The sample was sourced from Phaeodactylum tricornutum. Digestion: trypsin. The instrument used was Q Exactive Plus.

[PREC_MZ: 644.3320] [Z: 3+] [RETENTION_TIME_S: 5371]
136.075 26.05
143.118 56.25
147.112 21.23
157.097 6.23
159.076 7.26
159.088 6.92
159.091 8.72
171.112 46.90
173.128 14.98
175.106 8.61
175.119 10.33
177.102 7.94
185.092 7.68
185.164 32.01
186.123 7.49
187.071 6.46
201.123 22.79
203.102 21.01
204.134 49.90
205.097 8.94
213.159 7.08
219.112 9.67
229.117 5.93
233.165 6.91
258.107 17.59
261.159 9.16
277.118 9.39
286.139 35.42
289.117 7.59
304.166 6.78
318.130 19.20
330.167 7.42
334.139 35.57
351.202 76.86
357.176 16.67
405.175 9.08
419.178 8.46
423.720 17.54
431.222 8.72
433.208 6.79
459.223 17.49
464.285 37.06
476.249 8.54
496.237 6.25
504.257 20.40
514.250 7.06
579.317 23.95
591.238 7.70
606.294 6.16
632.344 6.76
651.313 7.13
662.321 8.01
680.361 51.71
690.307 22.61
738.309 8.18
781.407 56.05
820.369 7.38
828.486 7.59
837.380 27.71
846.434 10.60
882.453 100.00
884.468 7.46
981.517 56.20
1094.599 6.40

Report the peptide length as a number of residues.
Residues: 18.

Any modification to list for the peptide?
No, none to report.

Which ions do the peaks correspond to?
* 147.112 = y(1) +K
* 204.134 = y(2) +G
* 351.202 = y(3) +F
* 464.285 = y(4) +L
* 579.317 = y(5) +D
* 680.361 = y(6) +T
* 781.407 = y(7) +T
* 882.453 = y(8) +T
* 981.517 = y(9) +V
* 1094.599 = y(10) +I
* 171.112 = b(2) +VA
* 286.139 = b(3) +D
* 357.176 = b(4) +A
* 690.307 = b(7) +FEG
* 837.380 = b(8) +F
* 186.123 = y(2)-H2O
* 143.118 = a(2)
* 159.076 = internal-AD-CO
* 173.128 = internal-VT-CO
* 175.106 = internal-TT-CO
* 177.102 = internal-GF-CO
* 185.092 = internal-TT-H2O
* 185.164 = internal-IV-CO
* 187.071 = internal-AD
* 201.123 = internal-VT
* 203.102 = internal-TT
* 205.097 = internal-GF
* 213.159 = internal-IV
* 219.112 = internal-AF
* 229.117 = internal-DL
* 233.165 = internal-FI-CO
* 258.107 = internal-ADA
* 261.159 = internal-FI
* 277.118 = internal-FE
* 318.130 = internal-TTD
* 330.167 = internal-TDL
* 334.139 = internal-DAF
* 405.175 = internal-ADAF
* 419.178 = internal-TTTD
* 433.208 = internal-DLFG

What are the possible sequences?
VADAFEGFIVTTTDLFGK (high, 99%)